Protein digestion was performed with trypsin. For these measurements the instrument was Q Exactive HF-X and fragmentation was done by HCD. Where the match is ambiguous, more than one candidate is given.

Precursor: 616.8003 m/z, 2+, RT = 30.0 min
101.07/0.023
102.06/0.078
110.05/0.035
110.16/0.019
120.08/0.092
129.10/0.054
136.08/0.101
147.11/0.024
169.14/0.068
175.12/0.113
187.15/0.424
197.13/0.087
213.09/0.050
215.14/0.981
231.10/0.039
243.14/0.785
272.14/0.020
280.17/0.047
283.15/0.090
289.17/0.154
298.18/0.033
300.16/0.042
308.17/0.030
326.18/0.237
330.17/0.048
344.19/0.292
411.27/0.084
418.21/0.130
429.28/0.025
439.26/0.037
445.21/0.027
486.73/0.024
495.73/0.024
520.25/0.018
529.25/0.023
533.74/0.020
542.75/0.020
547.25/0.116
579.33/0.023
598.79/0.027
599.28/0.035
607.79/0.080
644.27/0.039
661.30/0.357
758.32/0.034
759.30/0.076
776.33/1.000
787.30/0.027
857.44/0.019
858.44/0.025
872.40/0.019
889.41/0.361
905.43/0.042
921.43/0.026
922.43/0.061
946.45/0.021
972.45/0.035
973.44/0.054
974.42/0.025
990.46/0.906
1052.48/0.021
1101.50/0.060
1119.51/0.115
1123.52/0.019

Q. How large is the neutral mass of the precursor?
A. The expression (m/z − 1.00728) × 2 evaluates to 1231.586 Da.

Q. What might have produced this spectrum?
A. LETIDNEENR
ID confidence: 99%
Not ruled out: -

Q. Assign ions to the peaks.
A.
| m/z | ion |
|---|---|
| 175.12 | y1+ |
| 289.17 | y2+ |
| 418.21 | y3+ |
| 547.25 | y4+ |
| 661.30 | y5+ |
| 776.33 | y6+ |
| 889.41 | y7+ |
| 445.21 | y7++ |
| 990.46 | y8+ |
| 495.73 | y8++ |
| 1119.51 | y9+ |
| 243.14 | b2+ |
| 344.19 | b3+ |
| 272.14 | y2-NH3+ |
| 529.25 | y4-H2O+ |
| 644.27 | y5-NH3+ |
| 758.32 | y6-H2O+ |
| 759.30 | y6-NH3+ |
| 972.45 | y8-H2O+ |
| 973.44 | y8-NH3+ |
| 486.73 | y8-H2O++ |
| 1101.50 | y9-H2O+ |
| 326.18 | b3-H2O+ |
| 439.26 | b4-H2O+ |
| 215.14 | a2+ |
| 607.79 | precursor-H2O++ |
| 213.09 | internal-ET-H2O |
| 231.10 | internal-ET |
| 330.17 | internal-TID |
| 102.06 | imm E |

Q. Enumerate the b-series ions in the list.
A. b2 and b3.

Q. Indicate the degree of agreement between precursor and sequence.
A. Calculation gives m/z 616.7913, hence an error of +14.6 ppm.

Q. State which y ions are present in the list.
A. y1, y2, y3, y4, y5, y6, y7, y8 and y9.

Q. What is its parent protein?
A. DNA polymerase III PolC-type (polC, A0A9Q3SYX5, Leuconostoc gasicomitatum), residues 224 to 233.